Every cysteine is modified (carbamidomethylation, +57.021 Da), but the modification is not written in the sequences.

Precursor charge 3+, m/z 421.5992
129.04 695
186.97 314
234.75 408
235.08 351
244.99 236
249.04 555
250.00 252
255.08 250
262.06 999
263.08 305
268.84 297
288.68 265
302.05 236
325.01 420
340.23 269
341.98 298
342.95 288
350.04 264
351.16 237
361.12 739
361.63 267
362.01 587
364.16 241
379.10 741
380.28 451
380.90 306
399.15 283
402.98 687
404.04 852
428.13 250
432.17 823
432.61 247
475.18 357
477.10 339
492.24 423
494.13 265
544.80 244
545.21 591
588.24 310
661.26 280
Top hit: QHLILLLAVDK (firm, 99%)
Mods: none
Molecular formula: C59H103N15O15
Precursor error: -0.0 ppm
Intensity explained: 32%
Backbone bonds with an ion: 6 of 10
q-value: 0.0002
Protein: DUF262 domain-containing protein (Tery_0598, Q118N2)
Position in protein: 347-357
Identified fragments:
y2: 262.06
y3: 361.12
y4: 432.17
y5: 545.21
b3: 379.10
b4: 492.24
y1-18: 129.04
y2-17: 244.99

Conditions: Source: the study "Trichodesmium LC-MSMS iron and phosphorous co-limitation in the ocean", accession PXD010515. The sample material stems from Trichodesmium erythraeum IMS101. Sample conditions: strain: IMS101. Protein digestion was performed with trypsin. MS/MS acquired on Orbitrap Fusion. Fragment tolerance: 0.5 m/z.